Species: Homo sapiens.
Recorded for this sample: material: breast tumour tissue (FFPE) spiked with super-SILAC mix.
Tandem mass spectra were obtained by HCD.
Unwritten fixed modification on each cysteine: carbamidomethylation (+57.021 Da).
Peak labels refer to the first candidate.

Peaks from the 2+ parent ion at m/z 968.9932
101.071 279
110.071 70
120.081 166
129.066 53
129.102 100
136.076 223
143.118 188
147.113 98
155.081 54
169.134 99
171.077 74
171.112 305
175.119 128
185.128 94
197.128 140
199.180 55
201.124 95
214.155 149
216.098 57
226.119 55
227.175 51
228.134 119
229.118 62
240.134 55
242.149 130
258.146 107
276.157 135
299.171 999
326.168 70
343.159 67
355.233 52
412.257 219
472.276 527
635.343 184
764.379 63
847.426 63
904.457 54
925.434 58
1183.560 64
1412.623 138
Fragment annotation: Imm-Q at 101.071 | Imm-F at 120.081 | y1-H2O at 129.102 | Imm-Y at 136.076 | a2 at 143.118 | y1 at 147.113 | int. PV-CO at 169.134 | b2 at 171.112 | int. PV at 197.128 | int. IL-CO at 199.180 | int. VE-CO at 201.124 | int. QI-CO at 214.155 | int. NT at 216.098 | int. IL at 227.175 | int. VQ at 228.134 | int. VE at 229.118 | int. QI at 242.149 | y2-H2O at 258.146 | y2 at 276.157 | b3 at 299.171 | int. PVE at 326.168 | int. LGGN(deam) at 343.159 | int. QIL at 355.233 | b4 at 412.257 | y4 at 472.276 | y5 at 635.343 | y6 at 764.379 | y7-H2O at 847.426 | y10 at 1183.560 | y13 at 1412.623
Likeliest peptide: AVQILGGN(deam)GFNTEYPVEK (secure, 98%)
Mods: deamidation on N8; Monoisotopic mass: 1935.9578 Da; Precursor error: +7.2 ppm; Share of listed intensity explained: 88%; Bonds covered: 10 of 17; Source protein: Medium-chain specific acyl-CoA dehydrogenase, mitochondrial (ACADM, P11310); Protein positions: 372-389